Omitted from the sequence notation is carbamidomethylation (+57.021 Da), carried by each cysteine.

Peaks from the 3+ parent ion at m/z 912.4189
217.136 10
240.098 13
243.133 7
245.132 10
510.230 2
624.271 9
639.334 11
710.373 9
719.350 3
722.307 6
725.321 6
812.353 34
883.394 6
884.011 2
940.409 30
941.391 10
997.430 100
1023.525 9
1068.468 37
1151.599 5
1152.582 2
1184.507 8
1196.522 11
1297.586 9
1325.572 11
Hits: {"LMYEANPMSFIIEQAGGASTNGYDR": "99%"}
Modifications: none; Molecular formula: C118H179N31O40S2; Calculated monoisotopic mass: 2734.2367 Da; Precursor error: -0.7 ppm; Explained intensity: 82%; Bond coverage: 14 of 24; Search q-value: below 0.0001; From protein: Fructose-1,6-bisphosphatase class 1 (fbp, Q88CY9); Observed mass: 2734.235 Da; Residues whose order the peaks leave open: L1-M2, Y3-N6, P7-F10, G22-R25
Fragment matches: 510.230 y4, 624.271 y5, 725.321 y6, 812.353 y7, 883.394 y8, 940.409 y9, 997.430 y10, 1068.468 y11, 1196.522 y12, 1325.572 y13, 245.132 b2, 722.307 b6, 1184.507 b10, 1297.586 b11, 217.136 a2, 243.133 internal IE

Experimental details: The sample was obtained from Pseudomonas putida KT2440. Experimental condition: strain: PaW85 (KT2440 isogenic); material: whole cells; genotype: truA deletion; medium: M9 glucose + casamino acids; time: mid-log phase. Proteolysis: trypsin. Instrument used: LTQ Orbitrap XL.